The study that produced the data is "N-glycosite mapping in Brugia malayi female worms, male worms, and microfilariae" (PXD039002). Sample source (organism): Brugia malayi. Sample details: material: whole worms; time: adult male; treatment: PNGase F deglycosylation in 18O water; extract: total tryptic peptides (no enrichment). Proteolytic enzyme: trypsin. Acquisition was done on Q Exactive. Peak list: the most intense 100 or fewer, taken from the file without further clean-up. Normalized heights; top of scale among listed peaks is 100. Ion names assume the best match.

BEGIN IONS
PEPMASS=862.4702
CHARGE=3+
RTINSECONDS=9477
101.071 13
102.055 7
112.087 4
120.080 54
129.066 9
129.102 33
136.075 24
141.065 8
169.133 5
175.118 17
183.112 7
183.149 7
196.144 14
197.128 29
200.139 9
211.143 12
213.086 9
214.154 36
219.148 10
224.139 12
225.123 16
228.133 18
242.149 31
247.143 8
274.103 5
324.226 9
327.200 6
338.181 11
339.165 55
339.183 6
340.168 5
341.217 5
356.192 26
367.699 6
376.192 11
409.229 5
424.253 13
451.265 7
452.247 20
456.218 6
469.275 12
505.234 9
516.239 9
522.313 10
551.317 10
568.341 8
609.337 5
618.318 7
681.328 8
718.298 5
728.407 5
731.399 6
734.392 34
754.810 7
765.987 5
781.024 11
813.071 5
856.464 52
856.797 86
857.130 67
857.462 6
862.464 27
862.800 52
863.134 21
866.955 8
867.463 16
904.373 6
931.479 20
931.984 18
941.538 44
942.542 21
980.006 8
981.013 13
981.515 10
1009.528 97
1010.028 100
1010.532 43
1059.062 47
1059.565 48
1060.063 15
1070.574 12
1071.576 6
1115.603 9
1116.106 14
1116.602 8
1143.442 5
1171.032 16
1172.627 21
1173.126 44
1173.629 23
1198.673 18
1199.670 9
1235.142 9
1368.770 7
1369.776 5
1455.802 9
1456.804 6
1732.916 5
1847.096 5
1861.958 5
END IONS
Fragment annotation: 175.118 = y1 +R, 376.192 = y3 +SN, 505.234 = y4 +E, 618.318 = y5 +I, 731.399 = y6 +L, 941.538 = y8 +PL, 1070.574 = y9 +E, 1198.673 = y10 +K, 1368.770 = y12 +GI, 1455.802 = y13 +S, 728.407 = y13^2, 1732.916 = y16 +GGY, 866.955 = y16^2, 1861.958 = y17 +E, 931.479 = y17^2, 981.013 = y18^2 +V, 1009.528 = y19^2 +G, 1059.062 = y20^2 +V, 1115.603 = y21^2 +L, 1172.627 = y22^2 +N, 242.149 = b2 +QL, 356.192 = b3 +N, 469.275 = b4 +L, 568.341 = b5 +V, 224.139 = b2-H2O, 225.123 = b2-NH3, 338.181 = b3-H2O, 339.165 = b3-NH3, 451.265 = b4-H2O, 452.247 = b4-NH3, 551.317 = b5-NH3, 101.071 = a1, 214.154 = a2, 856.464 = p-H2O^3, 862.464 = p^3, 183.149 = int(PL-CO), 200.139 = int(LN-CO), 211.143 = int(PL), 228.133 = int(LN), 324.226 = int(PLL), 327.200 = int(NLV), 341.217 = int(LNL), 102.055 = imm(E), 112.087 = imm(R-NH3), 136.075 = imm(Y), 340.168 = b3-NH3 isotope, 856.797 = p-H2O^3 isotope, 857.130 = p-H2O^3 2nd isotope, 857.462 = p-H2O^3 3rd isotope, 862.800 = p^3 isotope, 863.134 = p^3 2nd isotope, 867.463 = y16^2 isotope, 931.984 = y17^2 isotope, 942.542 = y8 isotope, 981.515 = y18^2 isotope, 1010.028 = y19^2 isotope, 1010.532 = y19^2 2nd isotope, 1059.565 = y20^2 isotope, 1060.063 = y20^2 2nd isotope, 1071.576 = y9 isotope, 1116.106 = y21^2 isotope, 1116.602 = y21^2 2nd isotope, 1173.126 = y22^2 isotope, 1173.629 = y22^2 2nd isotope, 1199.670 = y10 isotope, 1369.776 = y12 isotope, 1456.804 = y13 isotope
Interpretation: QLNLVGVEGGYSGIKEPLLIESNR
Assignment confidence: secure
Modified residues: none
Molecular formula: C114H189N31O37
Monoisotopic mass: 2584.3861 Da
Error: +1.0 ppm
Intensity explained: 79%
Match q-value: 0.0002
From protein: Major antigen (Bma-lfi-1.2, A0A4E9EQ38)
Residues: 401-424
Protein's organism: Brugia malayi
Precursor neutral mass: 2584.389 Da